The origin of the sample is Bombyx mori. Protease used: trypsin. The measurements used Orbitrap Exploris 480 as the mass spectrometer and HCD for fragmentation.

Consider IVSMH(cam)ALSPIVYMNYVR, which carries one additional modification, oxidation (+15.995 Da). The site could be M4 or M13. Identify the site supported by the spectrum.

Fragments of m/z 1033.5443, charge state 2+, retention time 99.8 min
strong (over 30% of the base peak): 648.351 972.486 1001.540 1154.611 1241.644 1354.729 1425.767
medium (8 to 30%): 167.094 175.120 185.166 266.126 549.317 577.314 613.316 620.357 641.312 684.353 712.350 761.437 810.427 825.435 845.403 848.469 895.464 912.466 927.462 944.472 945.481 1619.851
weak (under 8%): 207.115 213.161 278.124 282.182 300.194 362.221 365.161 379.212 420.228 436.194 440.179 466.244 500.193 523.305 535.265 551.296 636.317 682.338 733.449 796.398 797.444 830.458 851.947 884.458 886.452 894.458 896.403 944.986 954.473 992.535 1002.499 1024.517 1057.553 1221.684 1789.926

The site of modification is M4; the peptide is IVSM(ox)H(cam)ALSPIVYMNYVR. A modification at M4 accounts for y9 at 1154.611, y10 at 1241.644 and y11 at 1354.729, whereas one at M13 does not.

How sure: fairly confident, 90%
Assignments:
175.120 y1
551.296 y4
682.338 y5
845.403 y6
944.472 y7
1057.553 y8
1154.611 y9
1241.644 y10
1354.729 y11
1425.767 y12
1619.851 y13
810.427 y13^2
927.462 y15^2
213.161 b2
300.194 b3
641.312 b5
712.350 b6
825.435 b7
912.466 b8
1221.684 b11
420.228 y3-NH3
1789.926 y15-CH4SO
895.464 y15-CH4SO^2
282.182 b3-H2O
577.314 b5-CH4SO
648.351 b6-CH4SO
761.437 b7-CH4SO
848.469 b8-CH4SO
894.458 b8-H2O
185.166 a2
613.316 a5
684.353 a6
797.444 a7
1001.540 precursor-CH4SO^2
266.126 internal H(cam)A
379.212 internal H(cam)AL
466.244 internal H(cam)ALS
500.193 internal SM(ox)H(cam)A